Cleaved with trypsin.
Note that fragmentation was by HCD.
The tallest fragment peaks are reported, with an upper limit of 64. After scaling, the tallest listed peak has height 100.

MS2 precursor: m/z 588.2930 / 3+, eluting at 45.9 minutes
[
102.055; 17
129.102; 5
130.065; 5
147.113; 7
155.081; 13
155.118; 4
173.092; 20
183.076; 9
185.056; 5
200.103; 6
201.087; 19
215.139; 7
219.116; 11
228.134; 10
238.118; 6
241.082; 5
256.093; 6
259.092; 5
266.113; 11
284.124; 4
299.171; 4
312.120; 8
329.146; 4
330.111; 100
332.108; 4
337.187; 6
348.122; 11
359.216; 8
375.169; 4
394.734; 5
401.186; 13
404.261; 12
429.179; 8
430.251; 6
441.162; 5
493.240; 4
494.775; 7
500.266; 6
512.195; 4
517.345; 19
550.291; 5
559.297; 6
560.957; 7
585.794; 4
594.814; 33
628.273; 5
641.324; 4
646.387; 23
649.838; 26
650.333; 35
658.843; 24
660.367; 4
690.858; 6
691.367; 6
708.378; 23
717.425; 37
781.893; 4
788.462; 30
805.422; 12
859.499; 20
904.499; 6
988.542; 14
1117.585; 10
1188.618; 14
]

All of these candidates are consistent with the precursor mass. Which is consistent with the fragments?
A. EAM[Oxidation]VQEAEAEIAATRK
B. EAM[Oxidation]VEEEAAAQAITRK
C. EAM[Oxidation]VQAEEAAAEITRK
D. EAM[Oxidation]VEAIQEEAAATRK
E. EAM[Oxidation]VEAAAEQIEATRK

Choice C, EAM[Oxidation]VQAEEAAAEITRK. Ion matches (b and y): 15 for A, 8 for B, 21 for C, 7 for D and 9 for E.

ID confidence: 99%
Assigned peaks:
m/z 102.055: a1
m/z 129.102: y1-H2O
m/z 147.113: y1
m/z 173.092: a2
m/z 183.076: b2-H2O
m/z 200.103: QA internal
m/z 201.087: b2
m/z 215.139: IT internal
m/z 228.134: VQ internal
m/z 241.082: EE-H2O internal
m/z 259.092: EE internal
m/z 284.124: b3-CH4SO
m/z 299.171: VQA internal
m/z 329.146: QAE internal
m/z 330.111: b3-H2O
m/z 348.122: b3
m/z 359.216: y6^2
m/z 375.169: M[Oxidation]VQ internal
m/z 394.734: y7^2
m/z 404.261: y3
m/z 429.179: b4-H2O
m/z 430.251: y8^2
m/z 494.775: y9^2
m/z 517.345: y4
m/z 550.291: y10-H2O^2
m/z 559.297: y10^2
m/z 594.814: y11^2
m/z 628.273: b6-H2O
m/z 646.387: y5
m/z 649.838: y12-H2O^2
m/z 650.333: y12-NH3^2
m/z 658.843: y12^2
m/z 708.378: y13^2
m/z 717.425: y6
m/z 781.893: y14^2
m/z 788.462: y7
m/z 859.499: y8
m/z 988.542: y9
m/z 1117.585: y10
m/z 1188.618: y11